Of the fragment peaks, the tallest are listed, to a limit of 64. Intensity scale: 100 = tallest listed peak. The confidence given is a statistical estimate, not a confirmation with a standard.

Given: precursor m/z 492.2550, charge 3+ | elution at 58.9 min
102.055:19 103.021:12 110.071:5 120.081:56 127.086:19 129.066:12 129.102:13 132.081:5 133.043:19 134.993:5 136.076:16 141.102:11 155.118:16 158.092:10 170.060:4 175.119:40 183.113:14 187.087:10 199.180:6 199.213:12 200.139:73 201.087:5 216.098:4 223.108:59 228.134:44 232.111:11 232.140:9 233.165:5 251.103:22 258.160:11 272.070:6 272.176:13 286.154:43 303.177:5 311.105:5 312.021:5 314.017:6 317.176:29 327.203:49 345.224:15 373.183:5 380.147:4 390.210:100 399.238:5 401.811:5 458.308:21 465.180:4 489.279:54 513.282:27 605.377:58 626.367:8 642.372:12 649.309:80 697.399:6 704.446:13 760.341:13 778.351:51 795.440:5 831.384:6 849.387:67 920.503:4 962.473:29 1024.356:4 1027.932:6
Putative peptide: NIVWIAEC[+57.0215]VSQR (very high, 99%)
PTMs: carbamidomethylation on C8; Monoisotopic mass: 1473.7398 Da; Explained intensity: 58%; Protein: V-type proton ATPase subunit (A0A3Q0KI67); Position in protein: 331-342; Species: Schistosoma mansoni; Observed mass: 1473.743 Da
Annotation: Imm-E at 102.055, Imm-C(cam) at 133.043, y1-17 at 158.092, y1 at 175.119, a2 at 200.139, internal AE at 201.087, internal SQ at 216.098, b2 at 228.134, y2-17 at 286.154, y2 at 303.177, b3 at 327.203, y3-17 at 373.183, y3 at 390.210, internal IVW at 399.238, y4 at 489.279, b4 at 513.282, b5 at 626.367, y5 at 649.309, b6 at 697.399, y6-18 at 760.341, y6 at 778.351, y7-18 at 831.384, y7 at 849.387, y8 at 962.473

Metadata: This sample is of Schistosoma mansoni origin. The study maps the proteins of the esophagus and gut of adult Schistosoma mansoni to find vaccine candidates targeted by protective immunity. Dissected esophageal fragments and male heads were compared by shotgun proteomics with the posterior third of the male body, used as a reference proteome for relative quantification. Conditions of this sample: material: esophageal fragment; time: adult, 45 days after mouse infection. The protease here was trypsin.